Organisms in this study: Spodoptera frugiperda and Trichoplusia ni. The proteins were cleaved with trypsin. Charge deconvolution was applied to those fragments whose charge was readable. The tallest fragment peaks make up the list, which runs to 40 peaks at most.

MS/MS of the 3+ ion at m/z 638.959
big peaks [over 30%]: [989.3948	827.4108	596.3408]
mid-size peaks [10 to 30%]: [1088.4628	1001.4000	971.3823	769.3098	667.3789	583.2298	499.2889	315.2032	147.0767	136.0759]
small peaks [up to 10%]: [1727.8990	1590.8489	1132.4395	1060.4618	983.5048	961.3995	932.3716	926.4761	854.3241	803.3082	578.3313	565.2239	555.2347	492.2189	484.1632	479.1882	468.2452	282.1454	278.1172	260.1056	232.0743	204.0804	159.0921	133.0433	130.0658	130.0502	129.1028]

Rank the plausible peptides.
EGHC[+57.0215]VWYGVC[+57.0215]APPSPAK, near certain

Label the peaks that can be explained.
  129.1028 y1-H2O
  133.0433 immonium C(cam)
  136.0759 immonium Y
  159.0921 immonium W
  204.0804 internal C[+57.0215]A-CO
  232.0743 internal C[+57.0215]A
  260.1056 internal C[+57.0215]V
  282.1454 internal PPS
  315.2032 y3
  484.1632 b4
  499.2889 y5
  555.2347 a5
  565.2239 b5-H2O
  578.3313 y6-H2O
  583.2298 b5
  596.3408 y6
  667.3789 y7
  769.3098 b6
  827.4108 y8
  926.4761 y9
  932.3716 b7
  961.3995 a8
  971.3823 b8-H2O
  983.5048 y10
  989.3948 b8
  1060.4618 a9
  1088.4628 b9

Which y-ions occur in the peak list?
y3, y5, y6, y7, y8, y9 and y10.

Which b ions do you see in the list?
b4, b5, b6, b7, b8 and b9.